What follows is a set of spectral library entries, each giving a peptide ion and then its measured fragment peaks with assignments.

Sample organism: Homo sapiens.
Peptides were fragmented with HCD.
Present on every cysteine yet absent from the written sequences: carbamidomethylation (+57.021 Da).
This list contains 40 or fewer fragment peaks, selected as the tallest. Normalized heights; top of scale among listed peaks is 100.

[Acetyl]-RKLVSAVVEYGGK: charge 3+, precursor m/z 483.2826
[120.082:7]
[129.103:30] y(1)-H2O
[130.087:11] y(1)-NH3
[131.082:6] y(3)++
[136.076:10] Y immonium
[143.119:12]
[147.114:11] y(1)
[171.150:14]
[185.166:6]
[186.125:8] y(2)-H2O
[201.125:15] int. VE-CO
[204.136:19] y(2)
[229.119:10] int. VE
[256.190:5]
[261.157:42] y(3)
[275.104:6]
[327.216:11] b(2)
[332.970:10]
[350.980:8]
[380.937:16]
[424.221:80] y(4)
[440.291:8]
[464.812:10]
[467.276:6]
[511.375:10] a(4)
[535.254:30] y(5)-H2O
[539.369:14] b(4)
[553.265:49] y(5)
[580.362:8]
[598.385:5]
[608.394:14] b(5)-H2O
[626.403:19] b(5)
[652.334:75] y(6)
[667.430:6]
[669.444:41] a(6)
[679.430:10] b(6)-H2O
[697.439:100] b(6)
[751.402:18] y(7)
[768.512:19] a(7)
[796.508:37] b(7)
Probability: 98%